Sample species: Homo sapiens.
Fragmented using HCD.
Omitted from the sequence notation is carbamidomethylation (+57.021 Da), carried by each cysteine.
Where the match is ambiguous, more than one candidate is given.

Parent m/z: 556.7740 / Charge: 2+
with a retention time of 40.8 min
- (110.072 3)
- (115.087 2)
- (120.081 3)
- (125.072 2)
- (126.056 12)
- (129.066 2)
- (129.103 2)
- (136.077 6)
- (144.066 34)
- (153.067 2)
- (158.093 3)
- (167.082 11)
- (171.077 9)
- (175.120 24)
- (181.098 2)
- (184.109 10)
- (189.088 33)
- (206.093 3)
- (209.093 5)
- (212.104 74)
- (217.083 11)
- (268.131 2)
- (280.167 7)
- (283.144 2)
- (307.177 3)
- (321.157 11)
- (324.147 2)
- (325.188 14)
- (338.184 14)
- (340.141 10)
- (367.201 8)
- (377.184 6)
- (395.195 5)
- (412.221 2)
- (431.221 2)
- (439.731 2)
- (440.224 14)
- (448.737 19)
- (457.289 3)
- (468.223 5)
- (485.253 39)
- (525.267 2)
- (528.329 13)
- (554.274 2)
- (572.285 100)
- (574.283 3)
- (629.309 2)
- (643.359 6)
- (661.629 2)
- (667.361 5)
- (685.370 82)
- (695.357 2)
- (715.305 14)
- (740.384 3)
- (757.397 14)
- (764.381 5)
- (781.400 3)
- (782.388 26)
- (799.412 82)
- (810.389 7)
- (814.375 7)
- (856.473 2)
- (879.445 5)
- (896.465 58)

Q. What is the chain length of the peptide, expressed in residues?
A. 9 residues in total.

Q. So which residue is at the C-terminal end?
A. Arginine, written R.

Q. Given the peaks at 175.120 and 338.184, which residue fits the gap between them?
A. The distance between the peaks is 163.064, which fits the residue mass of tyrosine (Y), 163.063.

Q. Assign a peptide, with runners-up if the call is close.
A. DTPNLSFYR [0.99]

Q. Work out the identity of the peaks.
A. 572.285 -> y4; 799.412 -> y6; 685.370 -> y5; 212.104 -> PN internal; 896.465 -> y7; 485.253 -> y3; 189.088 -> a2; 782.388 -> y6-NH3; 175.120 -> y1; 448.737 -> y7(2+); 325.188 -> PNL internal; 440.224 -> y7-NH3(2+); 338.184 -> y2; 321.157 -> y2-NH3; 217.083 -> b2; 184.109 -> PN-CO internal; 136.077 -> immonium Y; 879.445 -> y7-NH3; 667.361 -> y5-H2O; 468.223 -> y3-NH3; 120.081 -> immonium F; 158.093 -> y1-NH3; 781.400 -> y6-H2O; 412.221 -> PNLS internal; 439.731 -> y7-H2O(2+); 554.274 -> y4-H2O

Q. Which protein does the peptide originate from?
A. Opioid growth factor receptor (OGFR, Q9NZT2), residues 90 to 98.